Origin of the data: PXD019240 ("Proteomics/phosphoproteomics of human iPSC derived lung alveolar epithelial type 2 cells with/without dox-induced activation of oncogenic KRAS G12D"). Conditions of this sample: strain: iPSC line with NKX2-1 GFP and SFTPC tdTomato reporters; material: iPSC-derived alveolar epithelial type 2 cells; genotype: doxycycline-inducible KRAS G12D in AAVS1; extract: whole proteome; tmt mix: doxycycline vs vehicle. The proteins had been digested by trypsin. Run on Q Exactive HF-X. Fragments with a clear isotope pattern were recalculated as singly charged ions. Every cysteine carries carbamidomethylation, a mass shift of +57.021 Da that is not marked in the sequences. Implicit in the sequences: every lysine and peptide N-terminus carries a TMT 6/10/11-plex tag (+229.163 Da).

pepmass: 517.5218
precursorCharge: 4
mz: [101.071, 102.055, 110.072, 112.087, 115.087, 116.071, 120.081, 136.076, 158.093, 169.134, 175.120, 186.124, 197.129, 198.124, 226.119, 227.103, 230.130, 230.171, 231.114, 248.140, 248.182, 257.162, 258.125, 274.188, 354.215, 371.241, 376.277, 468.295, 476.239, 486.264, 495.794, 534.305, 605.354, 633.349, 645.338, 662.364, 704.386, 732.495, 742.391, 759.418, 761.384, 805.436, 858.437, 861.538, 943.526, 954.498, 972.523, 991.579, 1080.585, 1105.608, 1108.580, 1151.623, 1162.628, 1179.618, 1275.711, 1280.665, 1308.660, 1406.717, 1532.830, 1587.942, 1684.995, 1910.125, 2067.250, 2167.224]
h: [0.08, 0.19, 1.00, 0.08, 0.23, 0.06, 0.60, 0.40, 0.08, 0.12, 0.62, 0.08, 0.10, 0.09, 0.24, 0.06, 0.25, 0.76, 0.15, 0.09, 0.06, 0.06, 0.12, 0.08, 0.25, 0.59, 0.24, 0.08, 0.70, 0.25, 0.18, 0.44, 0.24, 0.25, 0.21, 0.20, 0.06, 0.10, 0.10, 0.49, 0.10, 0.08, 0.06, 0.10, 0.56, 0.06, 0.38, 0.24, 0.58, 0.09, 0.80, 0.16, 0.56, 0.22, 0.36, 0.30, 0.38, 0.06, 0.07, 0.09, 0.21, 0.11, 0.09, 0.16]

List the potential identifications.
MDERPIHAEPQYPVR
Conf.: 0.99

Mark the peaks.
mz,ion
110.072,H immonium
1108.580,b7
230.171,whole tag
476.239,b2
175.120,y1
371.241,y3
1080.585,a7
759.418,y6
534.305,y4
136.076,Y immonium
1308.660,b9
1280.665,a9
354.215,y3-NH3
486.264,b6++
226.119,int PQ
1179.618,b8
645.338,y5-NH3
662.364,y5
102.055,E immonium
1151.623,a8
169.134,int PV-CO
761.384,b4
197.129,int PV
742.391,y6-NH3
198.124,int PQ-CO
158.093,y1-NH3
112.087,R-NH3 immonium
274.188,y2
101.071,Q immonium
186.124,y3++
954.498,b6-NH3
858.437,b5
257.162,y2-NH3
227.103,int EP